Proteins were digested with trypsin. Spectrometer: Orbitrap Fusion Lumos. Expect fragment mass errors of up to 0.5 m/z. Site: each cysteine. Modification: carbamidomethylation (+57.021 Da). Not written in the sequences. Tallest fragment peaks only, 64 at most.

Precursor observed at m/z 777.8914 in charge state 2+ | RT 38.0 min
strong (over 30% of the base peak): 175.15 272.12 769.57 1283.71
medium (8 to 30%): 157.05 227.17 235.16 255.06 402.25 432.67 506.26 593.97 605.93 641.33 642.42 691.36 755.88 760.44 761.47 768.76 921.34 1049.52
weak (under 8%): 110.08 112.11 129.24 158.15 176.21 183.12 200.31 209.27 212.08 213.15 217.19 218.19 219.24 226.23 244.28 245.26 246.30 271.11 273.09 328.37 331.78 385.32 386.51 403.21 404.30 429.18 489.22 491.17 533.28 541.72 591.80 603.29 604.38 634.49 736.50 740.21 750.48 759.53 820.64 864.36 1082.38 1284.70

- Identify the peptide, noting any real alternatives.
  RDPHQTEFAQAVR
Probability: 99%
Next best: nothing close

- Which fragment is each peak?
  - y1+, 175.15
- y6+, 691.36
- y8+, 921.34
- y9+, 1049.52
- y10++, 593.97
- y11+, 1283.71
- b2+, 272.12
- b4+, 506.26
- b7+, 864.36
- b7++, 432.67
- b9+, 1082.38
- b10++, 605.93
- b11++, 641.33
- y1-H2O+, 157.05
- b2-NH3+, 255.06
- b4-NH3+, 489.22
- a1+, 129.24
- parent-H2O++, 768.76
- Imm-H, 110.08
- y11+ isotope, 1284.70

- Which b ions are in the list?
  b2, b4, b7, b9, b10 and b11.